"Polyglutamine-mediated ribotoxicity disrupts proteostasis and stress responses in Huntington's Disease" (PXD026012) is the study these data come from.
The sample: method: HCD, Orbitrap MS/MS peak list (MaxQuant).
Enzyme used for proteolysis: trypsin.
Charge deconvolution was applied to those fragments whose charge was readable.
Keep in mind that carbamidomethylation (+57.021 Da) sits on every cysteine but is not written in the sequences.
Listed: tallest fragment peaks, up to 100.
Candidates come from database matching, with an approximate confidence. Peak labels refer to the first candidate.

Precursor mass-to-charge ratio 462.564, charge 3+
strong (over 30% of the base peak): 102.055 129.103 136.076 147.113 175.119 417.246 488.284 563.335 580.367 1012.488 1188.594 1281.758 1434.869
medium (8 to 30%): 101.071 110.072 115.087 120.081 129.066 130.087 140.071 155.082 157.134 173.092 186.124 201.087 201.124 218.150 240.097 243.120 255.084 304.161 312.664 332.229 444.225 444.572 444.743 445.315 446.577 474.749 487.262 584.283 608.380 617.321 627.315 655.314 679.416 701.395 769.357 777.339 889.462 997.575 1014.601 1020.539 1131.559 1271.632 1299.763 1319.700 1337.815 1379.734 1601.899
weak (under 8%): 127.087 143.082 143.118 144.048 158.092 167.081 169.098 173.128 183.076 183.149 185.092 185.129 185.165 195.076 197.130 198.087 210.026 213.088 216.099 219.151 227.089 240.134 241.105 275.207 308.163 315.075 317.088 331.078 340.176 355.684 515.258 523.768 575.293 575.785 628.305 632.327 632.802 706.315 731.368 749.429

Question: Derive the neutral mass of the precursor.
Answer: It comes to 1384.670 Da, via (m/z − 1.00728) × 3.

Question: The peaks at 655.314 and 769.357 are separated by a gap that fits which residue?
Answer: Subtraction gives 114.043, which matches the residue mass of asparagine (N) (114.043).

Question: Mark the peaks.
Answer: 175.12 y1; 304.16 y2; 417.25 y3; 488.28 y4; 617.32 y5; 731.37 y6; 1271.63 y11; 584.28 b5; 655.31 b6; 769.36 b7; 158.09 y1-17; 627.32 y11-18(2+); 340.18 b3-18; 102.06 immonium E

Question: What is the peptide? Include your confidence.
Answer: NSRPEANEALER (99%)

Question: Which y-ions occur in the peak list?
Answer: y1, y2, y3, y4, y5, y6 and y11.

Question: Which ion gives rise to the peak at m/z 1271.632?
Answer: That's y11 at m/z 1271.632, in other words the last 11 residues (SRPEANEALER), charge 1+.

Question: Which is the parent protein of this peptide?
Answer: Chloride intracellular channel protein 4 (CLIC4, Q9Y696, Homo sapiens), residues 131 to 142 (other genes whose proteins hold it: 1).